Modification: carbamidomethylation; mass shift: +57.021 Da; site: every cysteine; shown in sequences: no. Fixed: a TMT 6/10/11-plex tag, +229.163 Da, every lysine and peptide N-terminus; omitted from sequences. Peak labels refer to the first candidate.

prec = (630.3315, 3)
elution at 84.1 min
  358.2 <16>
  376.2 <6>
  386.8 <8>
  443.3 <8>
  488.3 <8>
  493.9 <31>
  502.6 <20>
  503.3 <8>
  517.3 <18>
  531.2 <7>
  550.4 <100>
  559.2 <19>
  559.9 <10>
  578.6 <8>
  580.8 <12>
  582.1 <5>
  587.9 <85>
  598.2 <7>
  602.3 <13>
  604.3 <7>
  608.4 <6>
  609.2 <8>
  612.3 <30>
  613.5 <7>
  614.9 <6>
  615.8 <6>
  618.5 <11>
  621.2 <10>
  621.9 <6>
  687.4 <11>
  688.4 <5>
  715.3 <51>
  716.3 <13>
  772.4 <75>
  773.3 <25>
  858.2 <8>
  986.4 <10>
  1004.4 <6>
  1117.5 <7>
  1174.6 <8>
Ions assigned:
531.2: y5
618.5: y6 +S
715.3: y7 +P
358.2: y7++
772.4: y8 +G
386.8: y8++
443.3: y9++ +L
493.9: y10++ +T
687.4: b4
1004.4: b7 +SET
1117.5: b8 +L
559.2: b8++
1174.6: b9 +G
587.9: b9++
858.2: b15++
550.4: b8-H2O++
986.4: y10 or b7-H2O
688.4: b4 isotope
716.3: y7 isotope
773.3: y8 isotope
Rank 1: EQTVSETLGPSGEAVR
ID confidence: confident
Mods: only the fixed ones
Precursor mass error: -0.7 ppm
Intensity explained: 71%
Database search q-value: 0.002
Protein: Protein FAM83H (Fam83h, Q148V8)
Species: Mus musculus

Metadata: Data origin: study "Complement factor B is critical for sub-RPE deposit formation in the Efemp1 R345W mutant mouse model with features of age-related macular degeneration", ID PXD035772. Material from Mus musculus was analysed. Enzyme: trypsin. MS2 spectra: CID, acquired on Orbitrap Fusion Lumos. Fragments were measured at unit resolution, so match them within 0.5 m/z.